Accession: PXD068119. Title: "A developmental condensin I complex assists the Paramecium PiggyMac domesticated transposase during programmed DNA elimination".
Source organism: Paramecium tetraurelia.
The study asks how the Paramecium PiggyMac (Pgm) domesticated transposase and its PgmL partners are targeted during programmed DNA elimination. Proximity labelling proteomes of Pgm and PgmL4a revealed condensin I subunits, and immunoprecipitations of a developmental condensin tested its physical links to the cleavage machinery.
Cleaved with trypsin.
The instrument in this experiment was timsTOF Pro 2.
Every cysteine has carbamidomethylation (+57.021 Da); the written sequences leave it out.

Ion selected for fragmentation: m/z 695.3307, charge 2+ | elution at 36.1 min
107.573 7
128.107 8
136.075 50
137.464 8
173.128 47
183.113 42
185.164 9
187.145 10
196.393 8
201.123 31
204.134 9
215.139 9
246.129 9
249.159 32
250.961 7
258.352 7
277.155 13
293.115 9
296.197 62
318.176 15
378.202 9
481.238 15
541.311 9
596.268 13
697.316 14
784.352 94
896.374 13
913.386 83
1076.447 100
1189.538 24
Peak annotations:
  204.134 y2
  318.176 y3
  481.238 y4
  596.268 y5
  697.316 y6
  784.352 y7
  913.386 y8
  1076.447 y9
  1189.538 y10
  201.123 b2
  896.374 y8-NH3
  183.113 b2-H2O
  296.197 b3-H2O
  173.128 a2
  187.145 int. TL-CO
  215.139 int. TL
  249.159 int. LY-CO
  277.155 int. LY
  293.115 int. YE
  378.202 int. TLY
  136.075 imm Y
ID: VTLYESTDYNGK
Estimated probability: 0.99
Alternative assignments: nothing close
PTMs: none | Precursor error: +0.6 ppm | Explained intensity: 91% | Cleavages seen: 9 of 11 | Residues whose order the peaks leave open: V1-T2, G11-K12